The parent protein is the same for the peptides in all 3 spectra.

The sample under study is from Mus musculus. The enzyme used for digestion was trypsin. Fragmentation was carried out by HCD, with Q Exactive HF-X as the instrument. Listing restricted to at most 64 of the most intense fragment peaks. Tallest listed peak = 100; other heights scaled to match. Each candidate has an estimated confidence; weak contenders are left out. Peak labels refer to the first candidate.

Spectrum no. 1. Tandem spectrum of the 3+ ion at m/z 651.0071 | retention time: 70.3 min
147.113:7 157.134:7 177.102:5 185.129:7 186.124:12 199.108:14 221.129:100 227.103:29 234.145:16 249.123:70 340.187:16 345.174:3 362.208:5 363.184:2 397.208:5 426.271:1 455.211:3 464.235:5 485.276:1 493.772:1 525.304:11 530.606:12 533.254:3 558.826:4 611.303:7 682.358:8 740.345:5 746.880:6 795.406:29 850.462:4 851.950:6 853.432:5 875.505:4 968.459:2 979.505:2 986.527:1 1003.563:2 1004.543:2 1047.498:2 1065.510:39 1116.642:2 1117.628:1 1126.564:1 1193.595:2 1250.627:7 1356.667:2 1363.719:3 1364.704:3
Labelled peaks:
y1 +K 147.11
y2 +S 234.15
y3 +E 363.18
y4 +T 464.24
y5 +F 611.30
y6 +E 740.35
y7 +I 853.43
y8 +D 968.46
y9 +P 1065.51
y9^2+ 533.25
y10 +K 1193.60
y11 +G 1250.63
y12 +L 1363.72
y12^2+ 682.36
y13^2+ +E 746.88
y14^2+ +P 795.41
y14^3+ 530.61
y15^2+ +L 851.95
b2 +TF 249.12
b3 +L 362.21
y3-18 345.17
y9-18 1047.50
a2 221.13
GK internal 186.12
PE-28 internal 199.11
PE internal 227.10
LPE internal 340.19
PELG internal 397.21
PDIE internal 455.21
PELGK internal 525.30
Peptide candidates:
- TFLPELGKPDIEFTESK, confident

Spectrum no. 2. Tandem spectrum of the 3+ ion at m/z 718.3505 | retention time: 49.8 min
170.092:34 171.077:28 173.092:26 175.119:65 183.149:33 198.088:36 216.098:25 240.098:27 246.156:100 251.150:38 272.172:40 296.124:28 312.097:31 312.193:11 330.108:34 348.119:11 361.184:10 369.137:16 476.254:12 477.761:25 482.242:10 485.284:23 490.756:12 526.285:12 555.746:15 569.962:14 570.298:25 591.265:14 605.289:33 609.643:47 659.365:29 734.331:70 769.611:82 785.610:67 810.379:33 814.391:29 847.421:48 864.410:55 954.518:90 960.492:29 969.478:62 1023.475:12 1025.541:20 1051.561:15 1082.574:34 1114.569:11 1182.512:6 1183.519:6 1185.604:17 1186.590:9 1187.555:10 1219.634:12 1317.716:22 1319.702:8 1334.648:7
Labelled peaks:
y1 +R 175.12
y2 +P 272.17
y8 954.52
y8^2+ 477.76
y10 +GA 1082.57
y11 +H 1219.63
y12 +D 1334.65
y15^2+ +TYE 864.41
y17^2+ +PL 969.48
b2 +QS 216.10
b2-18 198.09
b3-17 296.12
b10-18^2+ 555.75
b11-17 1182.51
b11-18^2+ 591.27
PLT internal 312.19
b11-17 13C 1183.52
Peptide candidates:
- QSPLTYEDHGAPFTSHLPR, confident

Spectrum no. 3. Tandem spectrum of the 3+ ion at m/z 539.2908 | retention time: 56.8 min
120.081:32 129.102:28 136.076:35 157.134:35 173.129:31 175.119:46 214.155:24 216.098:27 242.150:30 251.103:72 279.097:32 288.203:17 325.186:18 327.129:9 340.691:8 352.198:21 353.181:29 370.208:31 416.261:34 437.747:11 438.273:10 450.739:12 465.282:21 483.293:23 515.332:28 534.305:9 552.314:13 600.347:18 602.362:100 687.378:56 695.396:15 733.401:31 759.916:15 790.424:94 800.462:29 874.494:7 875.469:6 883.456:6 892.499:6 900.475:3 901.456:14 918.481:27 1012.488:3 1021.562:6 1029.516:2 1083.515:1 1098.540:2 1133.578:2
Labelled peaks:
y1 +R 175.12
y2 +L 288.20
y3 +Q 416.26
y4 +V 515.33
y5 +S 602.36
y6 +M 733.40
y7 +G 790.42
y8 +Q 918.48
y10 +SQ 1133.58
b2 +QL 242.15
b4 +GA 370.21
b5 +I 483.29
b9 883.46
y8-18 900.48
y8-17 901.46
y8-18^2+ 450.74
y9-17 1029.52
b4-18 352.20
b4-17 353.18
b5-18 465.28
b6-18 552.31
b11-18 1083.52
a2 214.16
SQ internal 216.10
Peptide candidates:
- QLGAISQQGMSVQLR, confident

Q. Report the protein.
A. Nuclear receptor corepressor 2 (Ncor2, Q9WU42).